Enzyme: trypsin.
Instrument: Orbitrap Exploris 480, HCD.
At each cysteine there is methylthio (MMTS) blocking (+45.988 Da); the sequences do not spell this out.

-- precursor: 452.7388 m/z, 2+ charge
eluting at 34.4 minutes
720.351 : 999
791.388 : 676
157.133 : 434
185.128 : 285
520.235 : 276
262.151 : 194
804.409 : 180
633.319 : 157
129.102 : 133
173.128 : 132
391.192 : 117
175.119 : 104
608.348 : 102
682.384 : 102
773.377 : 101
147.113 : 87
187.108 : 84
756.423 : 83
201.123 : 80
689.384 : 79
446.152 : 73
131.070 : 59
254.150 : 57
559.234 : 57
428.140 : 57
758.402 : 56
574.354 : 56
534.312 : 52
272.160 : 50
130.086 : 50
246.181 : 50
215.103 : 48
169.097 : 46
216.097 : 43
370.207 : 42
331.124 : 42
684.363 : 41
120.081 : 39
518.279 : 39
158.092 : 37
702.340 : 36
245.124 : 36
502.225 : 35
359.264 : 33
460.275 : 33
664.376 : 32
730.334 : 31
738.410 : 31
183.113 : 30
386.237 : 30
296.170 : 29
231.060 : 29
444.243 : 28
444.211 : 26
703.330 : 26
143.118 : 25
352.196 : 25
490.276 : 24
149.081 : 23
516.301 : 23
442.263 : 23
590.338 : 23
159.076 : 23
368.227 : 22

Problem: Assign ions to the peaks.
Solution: 175.12: y1 +R, 262.15: y2 +S, 391.19: y3 +E, 520.24: y4 +E, 633.32: y5 +L, 720.35: y6 +S, 791.39: y7 +A, 185.13: b2 +IA, 272.16: b3 +S, 158.09: y1-NH3, 245.12: y2-NH3, 502.23: y4-H2O, 702.34: y6-H2O, 703.33: y6-NH3, 773.38: y7-H2O, 254.15: b3-H2O, 157.13: a2, 159.08: internal-AS, 173.13: internal-SL-CO, 183.11: internal-SL-H2O, 201.12: internal-SL

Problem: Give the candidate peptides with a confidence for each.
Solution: IASLEESR, probability 99%

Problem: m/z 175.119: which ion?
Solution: m/z 175.119, ion y1, the last residue (R), charge 1+.

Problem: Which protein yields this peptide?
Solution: Uncharacterized protein (AXG93_3256s1110, A0A176VM78), residues 670 to 677; the same sequence is also encoded elsewhere (other genes: 1).